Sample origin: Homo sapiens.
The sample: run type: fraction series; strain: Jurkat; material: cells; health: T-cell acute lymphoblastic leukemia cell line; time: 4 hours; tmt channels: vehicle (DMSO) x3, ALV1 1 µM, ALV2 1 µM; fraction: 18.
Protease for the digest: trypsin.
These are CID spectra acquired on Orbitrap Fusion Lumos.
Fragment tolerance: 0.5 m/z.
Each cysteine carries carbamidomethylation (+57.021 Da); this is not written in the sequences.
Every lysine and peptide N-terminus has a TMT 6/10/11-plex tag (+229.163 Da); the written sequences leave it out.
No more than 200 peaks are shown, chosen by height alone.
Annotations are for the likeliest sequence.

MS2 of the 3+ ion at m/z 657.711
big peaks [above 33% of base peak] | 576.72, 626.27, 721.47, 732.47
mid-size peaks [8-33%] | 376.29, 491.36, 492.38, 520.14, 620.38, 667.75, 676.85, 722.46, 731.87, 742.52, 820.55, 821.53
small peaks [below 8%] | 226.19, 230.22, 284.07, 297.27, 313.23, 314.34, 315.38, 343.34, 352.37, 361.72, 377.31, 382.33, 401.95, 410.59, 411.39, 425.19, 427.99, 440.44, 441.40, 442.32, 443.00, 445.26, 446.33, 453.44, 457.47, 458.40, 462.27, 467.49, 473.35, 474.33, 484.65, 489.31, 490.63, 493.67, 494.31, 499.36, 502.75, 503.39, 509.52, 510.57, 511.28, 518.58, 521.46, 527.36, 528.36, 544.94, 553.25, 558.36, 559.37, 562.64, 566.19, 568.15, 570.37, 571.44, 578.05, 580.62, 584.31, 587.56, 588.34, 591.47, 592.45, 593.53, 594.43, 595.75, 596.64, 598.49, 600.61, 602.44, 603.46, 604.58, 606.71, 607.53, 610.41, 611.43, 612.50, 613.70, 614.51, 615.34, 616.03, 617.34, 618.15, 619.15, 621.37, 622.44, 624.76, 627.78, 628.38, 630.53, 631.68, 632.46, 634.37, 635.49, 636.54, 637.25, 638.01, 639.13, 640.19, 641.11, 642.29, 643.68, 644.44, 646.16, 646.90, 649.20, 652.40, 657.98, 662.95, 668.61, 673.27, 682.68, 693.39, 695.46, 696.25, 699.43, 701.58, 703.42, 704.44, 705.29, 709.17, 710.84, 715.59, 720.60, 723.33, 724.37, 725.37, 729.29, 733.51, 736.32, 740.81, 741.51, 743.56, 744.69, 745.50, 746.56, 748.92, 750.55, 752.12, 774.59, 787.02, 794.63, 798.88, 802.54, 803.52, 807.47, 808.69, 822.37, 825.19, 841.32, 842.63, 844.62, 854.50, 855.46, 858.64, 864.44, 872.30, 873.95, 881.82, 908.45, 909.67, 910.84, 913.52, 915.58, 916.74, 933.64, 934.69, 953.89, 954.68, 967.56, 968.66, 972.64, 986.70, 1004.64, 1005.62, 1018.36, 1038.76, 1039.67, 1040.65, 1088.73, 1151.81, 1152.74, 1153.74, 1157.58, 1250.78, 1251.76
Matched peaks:
y1 +K: 376.29
y2 +D: 491.36
y3 +E: 620.38
y4 +T: 721.47
y5 +V: 820.55
y6 +I: 933.64
y9 2+ +PQA: 615.34
b5: 742.52
b7 2+ +PQ: 484.65
b8 +A: 1038.76
b8 2+: 520.14
b9 +I: 1151.81
b9 2+: 576.72
b10 2+ +V: 626.27
b11 2+ +T: 676.85
y2-H2O: 473.35
y4-H2O: 703.42
y5-H2O: 802.54
b11-H2O 2+: 667.75
b12-H2O 2+: 731.87
y1 M+1: 377.31
y2-H2O M+1: 474.33
y2 M+1: 492.38
y3 M+1: 621.37
y4 M+1: 722.46
b5 M+1: 743.56
y5-H2O M+1: 803.52
y6 M+1: 934.69
Hits:
#1 PLSSQPQAIVTEDK, high
PTMs: only the fixed ones
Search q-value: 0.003